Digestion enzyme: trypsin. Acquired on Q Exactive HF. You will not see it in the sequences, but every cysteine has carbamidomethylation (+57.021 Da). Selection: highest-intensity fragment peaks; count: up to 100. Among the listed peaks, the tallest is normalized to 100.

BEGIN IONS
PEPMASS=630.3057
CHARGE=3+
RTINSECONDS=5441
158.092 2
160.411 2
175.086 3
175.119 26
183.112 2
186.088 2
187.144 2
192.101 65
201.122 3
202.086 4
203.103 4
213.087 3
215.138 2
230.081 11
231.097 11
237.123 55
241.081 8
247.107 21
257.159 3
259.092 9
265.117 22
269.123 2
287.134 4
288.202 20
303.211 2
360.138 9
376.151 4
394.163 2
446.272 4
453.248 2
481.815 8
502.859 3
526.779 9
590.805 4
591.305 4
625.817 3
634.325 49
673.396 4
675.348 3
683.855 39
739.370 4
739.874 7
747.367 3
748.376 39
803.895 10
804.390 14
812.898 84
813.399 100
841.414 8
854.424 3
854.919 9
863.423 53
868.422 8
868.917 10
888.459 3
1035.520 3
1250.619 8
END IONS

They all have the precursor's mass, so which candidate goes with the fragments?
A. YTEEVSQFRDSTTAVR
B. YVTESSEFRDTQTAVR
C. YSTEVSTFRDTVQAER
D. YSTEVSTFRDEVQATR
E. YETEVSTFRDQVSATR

Best fit: A

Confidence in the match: 99%
Assigned peaks: y1-NH3 at 158.09, y1 at 175.12, TT internal at 203.10, TE-H2O internal at 213.09, TE internal at 231.10, a2 at 237.12, EE-H2O internal at 241.08, b2-H2O at 247.11, y2-NH3 at 257.16, EE internal at 259.09, b2 at 265.12, TEE internal at 360.14, b3-H2O at 376.15, b3 at 394.16, y4 at 446.27, y8++ at 453.25, y9++ at 526.78, y10++ at 590.81, y10++ M+1 at 591.31, y11-NH3++ at 625.82, y11++ at 634.33, y12-NH3++ at 675.35, y12++ at 683.86, y13-H2O++ at 739.37, y13-NH3++ at 739.87, y13++ at 748.38, y14-H2O++ at 803.90, y14-NH3++ at 804.39, y14++ at 812.90, y14++ M+1 at 813.40, y15-H2O++ at 854.42, y15-NH3++ at 854.92, y15++ at 863.42, y8-NH3 at 888.46, y9-NH3 at 1035.52, y11-NH3 at 1250.62